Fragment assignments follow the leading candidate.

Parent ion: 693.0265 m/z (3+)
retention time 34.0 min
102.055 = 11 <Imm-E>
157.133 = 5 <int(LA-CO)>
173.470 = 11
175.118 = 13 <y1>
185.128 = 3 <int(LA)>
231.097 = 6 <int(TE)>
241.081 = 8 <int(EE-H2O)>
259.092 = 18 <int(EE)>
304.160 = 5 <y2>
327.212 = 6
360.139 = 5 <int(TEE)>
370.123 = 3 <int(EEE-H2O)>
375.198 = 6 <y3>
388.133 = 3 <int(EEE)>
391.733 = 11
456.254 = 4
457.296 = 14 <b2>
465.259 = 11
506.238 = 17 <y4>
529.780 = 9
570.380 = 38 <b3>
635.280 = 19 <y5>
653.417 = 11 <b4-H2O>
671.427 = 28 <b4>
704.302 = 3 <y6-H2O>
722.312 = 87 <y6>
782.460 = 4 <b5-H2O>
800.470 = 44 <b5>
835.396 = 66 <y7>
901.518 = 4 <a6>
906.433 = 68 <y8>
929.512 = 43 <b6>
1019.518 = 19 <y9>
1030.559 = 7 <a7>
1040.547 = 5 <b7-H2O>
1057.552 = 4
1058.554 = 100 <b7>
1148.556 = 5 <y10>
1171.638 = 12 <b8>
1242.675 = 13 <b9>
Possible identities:
#1 [TMT6plex]-NLLTEEELAISEMAER - 99%
Mods: a TMT 6/10/11-plex tag on the N-terminus | Formula: C85[13C]4H150N21[15N]O32S | Monoisotopic mass: 2076.0612 Da | Precursor mass error: -1.7 ppm | Bond coverage: 14 of 15 | Protein's organism: Chaetomium thermophilum

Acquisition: Source organism: Thermochaetoides thermophila. Enzyme used for proteolysis: trypsin. Instrument: Q Exactive Plus; fragmentation: HCD.